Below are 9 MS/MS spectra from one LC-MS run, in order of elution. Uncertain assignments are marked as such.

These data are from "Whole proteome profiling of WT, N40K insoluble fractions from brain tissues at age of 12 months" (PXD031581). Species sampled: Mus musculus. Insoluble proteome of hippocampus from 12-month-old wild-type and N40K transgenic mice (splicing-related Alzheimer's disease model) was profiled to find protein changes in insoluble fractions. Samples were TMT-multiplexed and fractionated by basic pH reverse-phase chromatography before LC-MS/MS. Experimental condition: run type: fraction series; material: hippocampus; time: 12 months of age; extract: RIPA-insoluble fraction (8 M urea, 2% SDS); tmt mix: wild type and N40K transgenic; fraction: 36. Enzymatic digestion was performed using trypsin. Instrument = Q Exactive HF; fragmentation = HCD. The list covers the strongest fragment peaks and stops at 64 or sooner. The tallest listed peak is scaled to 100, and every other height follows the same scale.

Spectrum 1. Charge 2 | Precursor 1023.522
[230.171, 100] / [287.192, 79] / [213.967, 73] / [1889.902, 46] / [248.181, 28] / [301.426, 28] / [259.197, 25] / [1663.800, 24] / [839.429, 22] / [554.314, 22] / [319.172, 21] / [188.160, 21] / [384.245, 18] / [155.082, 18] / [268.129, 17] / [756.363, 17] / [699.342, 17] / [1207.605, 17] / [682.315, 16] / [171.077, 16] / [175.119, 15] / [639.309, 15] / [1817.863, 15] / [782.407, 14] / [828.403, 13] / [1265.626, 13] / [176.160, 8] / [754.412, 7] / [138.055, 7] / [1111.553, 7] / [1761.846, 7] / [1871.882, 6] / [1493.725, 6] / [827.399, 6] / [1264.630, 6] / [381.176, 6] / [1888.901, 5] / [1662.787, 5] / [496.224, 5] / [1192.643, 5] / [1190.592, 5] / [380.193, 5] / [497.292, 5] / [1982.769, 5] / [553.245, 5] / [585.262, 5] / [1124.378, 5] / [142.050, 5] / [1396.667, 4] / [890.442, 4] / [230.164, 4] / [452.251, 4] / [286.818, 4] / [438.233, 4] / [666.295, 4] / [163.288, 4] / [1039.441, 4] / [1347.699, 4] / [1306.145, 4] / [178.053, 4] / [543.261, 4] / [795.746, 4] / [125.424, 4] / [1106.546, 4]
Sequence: [+229.1629]-GPP[+15.9949]GPMGPP[+15.9949]GLAGPPGESGR, 70%
Interpreted peaks:
230.17,tag ion
287.19,b1
259.20,a1
839.43,b7
554.31,b4
319.17,y3
384.25,b2
268.13,int. PP[+15.9949]G
756.36,y8
699.34,y7
1207.61,y13
682.32,y7-NH3
175.12,y1
782.41,b6
754.41,a6
827.40,y9
1264.63,y14
381.18,int. PPGE
1662.79,y18
496.22,int. PP[+15.9949]GPM
497.29,b3
553.25,int. PP[+15.9949]GPMG
585.26,y6-NH3
452.25,int. PP[+15.9949]GLA
1347.70,b13
1106.55,b10

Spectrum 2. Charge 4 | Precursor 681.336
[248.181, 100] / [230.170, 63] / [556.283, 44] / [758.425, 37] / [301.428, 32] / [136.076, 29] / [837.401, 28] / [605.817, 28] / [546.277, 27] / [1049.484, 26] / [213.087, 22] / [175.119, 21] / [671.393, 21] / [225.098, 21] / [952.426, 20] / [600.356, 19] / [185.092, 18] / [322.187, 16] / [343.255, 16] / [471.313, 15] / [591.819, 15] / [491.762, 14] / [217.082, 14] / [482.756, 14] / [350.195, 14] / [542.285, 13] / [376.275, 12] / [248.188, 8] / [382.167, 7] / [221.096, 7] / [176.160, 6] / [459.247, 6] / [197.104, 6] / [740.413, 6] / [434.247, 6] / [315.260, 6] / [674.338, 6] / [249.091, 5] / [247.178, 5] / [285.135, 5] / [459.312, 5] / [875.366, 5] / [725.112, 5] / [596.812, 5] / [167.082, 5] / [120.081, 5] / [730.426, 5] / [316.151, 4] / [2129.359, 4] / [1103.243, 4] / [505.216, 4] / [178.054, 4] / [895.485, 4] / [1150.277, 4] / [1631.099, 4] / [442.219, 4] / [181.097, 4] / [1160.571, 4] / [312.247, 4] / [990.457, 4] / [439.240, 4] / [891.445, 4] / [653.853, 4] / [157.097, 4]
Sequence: [+229.1629]-IQEASHSQ[+0.9840]VLTM[+15.9949]TPDYQSHFR at M+1, 90%
Interpreted peaks:
230.17,tag ion
556.28,b8^2
758.43,b5
136.08,imm Y
837.40,y6
605.82,b9^2
546.28,y4
1049.48,y8
213.09,int. PD
175.12,y1
671.39,b4
225.10,int. SH
952.43,y7
600.36,b3
185.09,int. PD-CO
322.19,y2
343.26,b1
471.31,b2
491.76,b7^2
217.08,int. SQ[+0.9840]
482.76,b7-H2O^2
221.10,int. TM[+15.9949]-CO
459.25,y3
197.10,int. SH-CO
740.41,b5-H2O
315.26,a1
674.34,y5
249.09,int. TM[+15.9949]
285.14,int. HF
596.81,b9-H2O^2
120.08,imm F
730.43,a5
316.15,int. SQ[+0.9840]V
895.49,b6
442.22,y3-NH3
439.24,b6-H2O^2

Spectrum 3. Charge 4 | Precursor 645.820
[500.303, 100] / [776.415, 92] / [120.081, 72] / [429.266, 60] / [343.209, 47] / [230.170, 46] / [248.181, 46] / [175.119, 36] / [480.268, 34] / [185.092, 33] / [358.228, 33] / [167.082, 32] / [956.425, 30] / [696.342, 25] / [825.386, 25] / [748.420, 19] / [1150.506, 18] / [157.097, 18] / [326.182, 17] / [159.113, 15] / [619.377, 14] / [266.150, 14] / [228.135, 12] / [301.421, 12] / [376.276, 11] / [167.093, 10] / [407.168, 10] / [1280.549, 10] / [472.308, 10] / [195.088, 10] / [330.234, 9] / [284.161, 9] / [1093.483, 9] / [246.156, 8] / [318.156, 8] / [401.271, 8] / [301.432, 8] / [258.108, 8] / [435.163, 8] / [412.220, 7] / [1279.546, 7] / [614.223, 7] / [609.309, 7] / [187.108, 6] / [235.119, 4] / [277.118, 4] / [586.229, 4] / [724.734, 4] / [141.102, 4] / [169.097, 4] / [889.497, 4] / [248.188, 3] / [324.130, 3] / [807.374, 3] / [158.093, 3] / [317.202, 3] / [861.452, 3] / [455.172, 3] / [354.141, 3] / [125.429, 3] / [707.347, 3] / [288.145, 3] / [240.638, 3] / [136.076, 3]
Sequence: [+229.1629]-QAAFELPSVQEGHMESEHPAR at M+1, 99%
Interpreted peaks:
500.30,b3
776.42,b5
120.08,imm F
429.27,b2
343.21,y3
230.17,tag ion
175.12,y1
480.27,y4
185.09,int. PS
358.23,b1
167.08,int. PS-H2O
956.43,y8
696.34,y6
825.39,y7
748.42,a5
1150.51,y10
157.10,int. PS-CO
326.18,y3-NH3
159.11,int. SV-CO
266.15,int. PSV-H2O
228.14,int. VQ
167.09,int. GH-CO
1280.55,y11 13C
472.31,a3
195.09,int. GH
330.23,a1
284.16,int. PSV
1093.48,y9
246.16,y2
401.27,a2
258.11,int. QE
412.22,int. PSVQ
1279.55,y11
609.31,y5
187.11,int. SV
235.12,int. HP
277.12,int. FE
141.10,int. PA-CO
169.10,int. PA
889.50,b6
324.13,int. EGH
807.37,y7-H2O
158.09,y1-NH3
455.17,int. EGHM
354.14,int. SEH
240.64,y4^2

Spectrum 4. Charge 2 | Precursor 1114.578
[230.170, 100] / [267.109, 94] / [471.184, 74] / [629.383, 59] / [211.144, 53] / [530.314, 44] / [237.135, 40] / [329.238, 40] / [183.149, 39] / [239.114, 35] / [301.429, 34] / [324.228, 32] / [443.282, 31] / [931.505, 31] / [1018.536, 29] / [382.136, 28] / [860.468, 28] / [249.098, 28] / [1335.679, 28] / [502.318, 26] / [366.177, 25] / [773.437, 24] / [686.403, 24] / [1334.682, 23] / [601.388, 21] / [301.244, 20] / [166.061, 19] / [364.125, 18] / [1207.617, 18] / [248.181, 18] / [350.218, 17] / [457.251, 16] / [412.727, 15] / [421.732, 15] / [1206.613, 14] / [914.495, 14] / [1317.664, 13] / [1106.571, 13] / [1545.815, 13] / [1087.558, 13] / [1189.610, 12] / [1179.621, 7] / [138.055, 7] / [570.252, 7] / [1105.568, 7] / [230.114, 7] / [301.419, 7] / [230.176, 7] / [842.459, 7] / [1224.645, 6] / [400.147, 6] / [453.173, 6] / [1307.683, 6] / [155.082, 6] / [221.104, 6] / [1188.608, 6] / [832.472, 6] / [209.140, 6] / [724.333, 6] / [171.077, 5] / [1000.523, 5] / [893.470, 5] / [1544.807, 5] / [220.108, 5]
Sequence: [+229.1629]-VNSVGSSASSTQPLLVHEDA at M+1, 99%
Interpreted peaks:
230.17,tag ion
267.11,int. HE
471.18,y4
629.38,b4
211.14,int. PL
530.31,b3
237.14,int. VH
329.24,b1
183.15,int. PL-CO
239.11,int. HE-CO
324.23,int. PLL
443.28,b2
931.51,b8
1018.54,b9
382.14,int. HED
860.47,b7
249.10,int. HE-H2O
1335.68,b12 13C
502.32,a3
366.18,int. VHE
773.44,b6
686.40,b5
1334.68,b12
601.39,a4
301.24,a1
364.13,int. HED-H2O
1207.62,b11 13C
350.22,int. LVH
1206.61,b11
1106.57,b10 13C
1545.82,b14 13C
1087.56,b10-H2O
1189.61,b11-H2O 13C
570.25,y5
1105.57,b10
230.11,int. TQ
842.46,b7-H2O
453.17,y4-H2O
1188.61,b11-H2O
832.47,a7
209.14,int. VH-CO
1000.52,b9-H2O
893.47,y8
1544.81,b14

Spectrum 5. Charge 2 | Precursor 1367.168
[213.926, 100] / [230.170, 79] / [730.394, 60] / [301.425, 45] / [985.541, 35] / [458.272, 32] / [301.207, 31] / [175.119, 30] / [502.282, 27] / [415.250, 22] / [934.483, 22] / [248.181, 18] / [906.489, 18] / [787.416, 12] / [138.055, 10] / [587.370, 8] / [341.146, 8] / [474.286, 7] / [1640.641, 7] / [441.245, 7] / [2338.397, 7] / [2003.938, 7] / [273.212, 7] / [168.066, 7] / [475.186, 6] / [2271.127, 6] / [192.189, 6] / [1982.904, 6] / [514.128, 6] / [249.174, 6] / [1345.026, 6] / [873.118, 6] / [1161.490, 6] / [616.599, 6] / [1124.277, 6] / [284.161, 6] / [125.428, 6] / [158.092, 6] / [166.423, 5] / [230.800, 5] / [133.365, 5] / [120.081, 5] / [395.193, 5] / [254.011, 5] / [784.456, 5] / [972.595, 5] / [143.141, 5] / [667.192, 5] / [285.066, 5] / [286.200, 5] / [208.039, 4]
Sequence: [+229.1629]-ANSLDGFAQNC[+57.0215]PQDSVNVQPVSR at M+1, 65%; else [+229.1629]-ANSLDGFAQN[+0.9840]C[+57.0215]PQDSVNVQPVSR, 10%; else [+229.1629]-ANSLDGFAQNC[+57.0215]PQ[+0.9840]DSVNVQPVSR, 5%; else [+229.1629]-ANSLDGFAQ[+0.9840]NC[+57.0215]PQDSVNVQPVSR, 5%
Deamidation and a 13C precursor both add about 1 Da.
Interpreted peaks (best match):
230.17,tag ion
730.39,b5
985.54,y9
458.27,y4
301.21,b1
175.12,y1
502.28,b3
415.25,b2
934.48,b7
906.49,a7
787.42,b6
341.15,int. PQD
474.29,a3
441.25,y4-NH3
273.21,a1
284.16,int. PVS
158.09,y1-NH3
120.08,imm F

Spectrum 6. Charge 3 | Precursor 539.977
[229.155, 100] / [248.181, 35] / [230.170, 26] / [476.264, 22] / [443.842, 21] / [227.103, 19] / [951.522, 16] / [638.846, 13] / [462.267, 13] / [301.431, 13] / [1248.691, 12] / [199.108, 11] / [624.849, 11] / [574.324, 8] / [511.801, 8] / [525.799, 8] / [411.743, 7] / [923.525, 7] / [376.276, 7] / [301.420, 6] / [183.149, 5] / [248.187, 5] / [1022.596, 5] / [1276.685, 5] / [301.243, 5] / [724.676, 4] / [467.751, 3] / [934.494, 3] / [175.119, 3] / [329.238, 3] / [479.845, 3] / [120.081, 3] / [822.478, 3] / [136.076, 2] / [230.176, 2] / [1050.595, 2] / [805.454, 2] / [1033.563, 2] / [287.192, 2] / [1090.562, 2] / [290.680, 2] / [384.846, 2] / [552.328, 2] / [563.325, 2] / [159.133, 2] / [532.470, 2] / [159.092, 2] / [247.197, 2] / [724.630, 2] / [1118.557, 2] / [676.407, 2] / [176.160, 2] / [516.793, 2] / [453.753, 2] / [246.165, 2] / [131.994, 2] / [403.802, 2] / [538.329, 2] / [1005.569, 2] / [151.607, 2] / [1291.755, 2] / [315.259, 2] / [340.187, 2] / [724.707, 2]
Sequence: [+229.1629]-GHRIEEVPELPL, 99%
Interpreted peaks:
229.16,y2
230.17,tag ion
476.26,b6^2
227.10,int. PE
951.52,b6
638.85,b9^2
1248.69,a9
199.11,int. PE-CO
574.32,b8^2
525.80,b7^2
411.74,b5^2
923.53,a6
1022.60,a7
1276.69,b9
467.75,b6-NH3^2
934.49,b6-NH3
822.48,b5
1050.60,b7
805.45,b5-NH3
1033.56,b7-NH3
287.19,b1
290.68,b3^2
563.33,b3-NH3
676.41,b4-NH3
516.79,b7-H2O^2
340.19,int. PEL

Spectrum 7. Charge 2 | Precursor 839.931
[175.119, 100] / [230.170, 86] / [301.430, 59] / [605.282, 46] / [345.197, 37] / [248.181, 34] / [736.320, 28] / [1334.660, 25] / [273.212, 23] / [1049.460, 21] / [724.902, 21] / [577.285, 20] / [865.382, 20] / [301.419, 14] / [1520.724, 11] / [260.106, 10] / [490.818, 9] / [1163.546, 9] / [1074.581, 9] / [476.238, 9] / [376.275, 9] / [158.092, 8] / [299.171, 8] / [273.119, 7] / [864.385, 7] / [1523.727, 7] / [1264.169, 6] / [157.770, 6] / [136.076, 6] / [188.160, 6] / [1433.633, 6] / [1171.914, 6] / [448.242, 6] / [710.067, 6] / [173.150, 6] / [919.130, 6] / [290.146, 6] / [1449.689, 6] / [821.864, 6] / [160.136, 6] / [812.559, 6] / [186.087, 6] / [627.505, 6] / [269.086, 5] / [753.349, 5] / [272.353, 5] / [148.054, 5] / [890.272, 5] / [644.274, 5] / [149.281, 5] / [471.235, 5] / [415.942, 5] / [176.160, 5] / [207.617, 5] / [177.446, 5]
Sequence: [+229.1629]-DMEMQANLLLDR at M+1, 99%
Interpreted peaks:
175.12,y1
230.17,tag ion
605.28,b3
345.20,b1
736.32,b4
1049.46,b7
577.29,a3
865.38,b5 13C
476.24,b2
158.09,y1-NH3
299.17,int. ANL
273.12,y2-NH3
864.39,b5
448.24,a2
290.15,y2

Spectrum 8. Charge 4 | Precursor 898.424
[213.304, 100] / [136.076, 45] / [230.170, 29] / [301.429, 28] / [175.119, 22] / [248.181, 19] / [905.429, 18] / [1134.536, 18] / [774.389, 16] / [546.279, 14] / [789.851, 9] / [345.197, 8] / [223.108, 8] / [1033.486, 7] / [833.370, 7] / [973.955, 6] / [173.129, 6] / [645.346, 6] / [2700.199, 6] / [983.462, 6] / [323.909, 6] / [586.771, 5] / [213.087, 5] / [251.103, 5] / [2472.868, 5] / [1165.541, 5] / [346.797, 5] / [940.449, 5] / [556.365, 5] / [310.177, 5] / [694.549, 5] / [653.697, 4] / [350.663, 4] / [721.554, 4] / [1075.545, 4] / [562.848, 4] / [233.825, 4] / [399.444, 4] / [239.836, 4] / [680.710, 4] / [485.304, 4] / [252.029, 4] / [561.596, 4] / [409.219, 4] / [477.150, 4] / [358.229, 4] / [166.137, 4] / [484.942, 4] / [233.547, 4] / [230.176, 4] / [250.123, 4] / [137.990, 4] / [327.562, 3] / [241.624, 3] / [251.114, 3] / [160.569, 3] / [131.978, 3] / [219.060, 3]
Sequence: [+229.1629]-DWGSSSGSQGREDSVLSYETVTQMEVHYAR, 90%
Interpreted peaks:
136.08,imm Y
230.17,tag ion
175.12,y1
905.43,y7
1134.54,y9
774.39,y6
546.28,y4
789.85,b13^2
345.20,b1
1033.49,y8
833.37,b14^2
973.96,b17-H2O^2
645.35,y5
409.22,y3

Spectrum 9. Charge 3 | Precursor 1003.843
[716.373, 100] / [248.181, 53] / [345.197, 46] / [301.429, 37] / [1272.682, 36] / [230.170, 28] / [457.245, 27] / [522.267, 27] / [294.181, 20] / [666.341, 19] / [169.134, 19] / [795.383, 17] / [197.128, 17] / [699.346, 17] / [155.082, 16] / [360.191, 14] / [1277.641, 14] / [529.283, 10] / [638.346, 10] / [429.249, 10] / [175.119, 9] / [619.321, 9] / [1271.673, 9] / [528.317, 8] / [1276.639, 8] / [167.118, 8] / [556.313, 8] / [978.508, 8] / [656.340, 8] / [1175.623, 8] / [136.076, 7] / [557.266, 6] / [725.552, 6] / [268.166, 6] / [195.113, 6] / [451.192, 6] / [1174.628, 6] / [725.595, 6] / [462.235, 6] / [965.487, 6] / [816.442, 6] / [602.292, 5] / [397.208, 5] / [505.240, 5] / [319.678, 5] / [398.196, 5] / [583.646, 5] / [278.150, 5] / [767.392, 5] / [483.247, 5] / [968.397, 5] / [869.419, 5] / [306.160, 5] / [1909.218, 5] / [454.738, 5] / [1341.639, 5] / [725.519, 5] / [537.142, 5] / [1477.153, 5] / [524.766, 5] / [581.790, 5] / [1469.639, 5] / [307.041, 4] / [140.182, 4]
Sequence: [+229.1629]-DPSHELGMLDP[+15.9949]GLEPPVYVPPPSYR at M+2, 80%; else [+229.1629]-DPSHELGM[+15.9949]LDPGLEPPVYVPPPSYR at M+2, 15%
The doubt is over which residue is modified.
Interpreted peaks (best match):
716.37,y6
345.20,b1
1272.68,y11 13C
230.17,tag ion
457.25,int. PPVY
522.27,y4
294.18,int. PPV
666.34,b4
795.38,b5
699.35,y6-NH3
360.19,int. PVY
529.28,b3
638.35,a4
175.12,y1
619.32,y5
1271.67,y11
556.31,int. PPVYV
978.51,y8
1175.62,y10 13C
136.08,imm Y
451.19,int. PSHE
1174.63,y10
965.49,b7
602.29,y5-NH3
397.21,int. GLEP
505.24,y4-NH3
398.20,b5^2
767.39,a5
483.25,b7^2
454.74,b6^2